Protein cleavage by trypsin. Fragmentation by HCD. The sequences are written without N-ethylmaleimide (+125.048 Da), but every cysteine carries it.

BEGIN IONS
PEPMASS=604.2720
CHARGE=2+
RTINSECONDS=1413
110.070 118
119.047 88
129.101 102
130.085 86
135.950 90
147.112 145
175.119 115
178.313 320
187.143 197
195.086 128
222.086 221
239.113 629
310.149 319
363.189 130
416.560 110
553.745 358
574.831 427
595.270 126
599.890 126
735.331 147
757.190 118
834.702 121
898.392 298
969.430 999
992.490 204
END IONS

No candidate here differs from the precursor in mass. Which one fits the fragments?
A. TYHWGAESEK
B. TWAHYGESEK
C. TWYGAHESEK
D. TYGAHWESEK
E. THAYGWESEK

Selected: E, THAYGWESEK. Count of matched b and y ions: 3 for A, 3 for B, 3 for C, 3 for D and 8 for E.

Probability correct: 0.99
Annotated peaks: 110.070 is immonium H; 129.101 is y1-H2O; 130.085 is y1-NH3; 147.112 is y1; 239.113 is b2; 310.149 is b3; 363.189 is y3; 553.745 is y9 2+; 595.270 is prec-H2O 2+; 735.331 is y6; 898.392 is y7; 969.430 is y8